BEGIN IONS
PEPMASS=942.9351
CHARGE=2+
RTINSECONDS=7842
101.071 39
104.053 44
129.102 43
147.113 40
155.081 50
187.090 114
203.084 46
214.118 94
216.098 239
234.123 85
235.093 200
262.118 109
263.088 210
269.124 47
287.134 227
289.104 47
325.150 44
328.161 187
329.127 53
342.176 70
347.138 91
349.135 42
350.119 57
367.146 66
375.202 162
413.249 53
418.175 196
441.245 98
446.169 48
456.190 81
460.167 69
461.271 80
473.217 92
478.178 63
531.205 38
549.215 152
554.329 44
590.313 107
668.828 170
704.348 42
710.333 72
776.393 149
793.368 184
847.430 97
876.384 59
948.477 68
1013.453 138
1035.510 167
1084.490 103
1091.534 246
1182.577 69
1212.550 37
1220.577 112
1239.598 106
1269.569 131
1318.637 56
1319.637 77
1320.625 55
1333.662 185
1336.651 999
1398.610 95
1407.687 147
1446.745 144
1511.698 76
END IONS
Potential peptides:
1. M[Oxidation]MAQAPGFSTAWENSLK [low, 55%]
2. MM[Oxidation]AQAPGFSTAWENSLK [low, 45%]
The peaks do not settle the modification site.
Measured neutral mass: 1883.856 Da
Peak annotations (first sequence):
147.113  y1
461.271  y4
590.313  y5
776.393  y6
847.430  y7
948.477  y8
1035.510  y9
1182.577  y10
1239.598  y11
1336.651  y12
668.828  y12++
1407.687  y13
704.348  y13++
350.119  b3
478.178  b4
549.215  b5
129.102  y1-H2O
1318.637  y12-H2O
460.167  b4-H2O
531.205  b5-H2O
101.071  Imm-Q
104.053  Imm-M
1319.637  y12-H2O isotope

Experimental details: Sample details: organism: microbial mat metagenome (Epsilon- and Gammaproteobacteria); material: filamentous microbial biofilm; setting: shallow-water marine gas vent, about 3 m depth; extract: total protein, Laemmli buffer and urea, in-gel trypsin digest; method: label-free nanoLC-MS/MS, C18, Q Exactive HF, data-dependent acquisition. The proteins underwent trypsin digestion.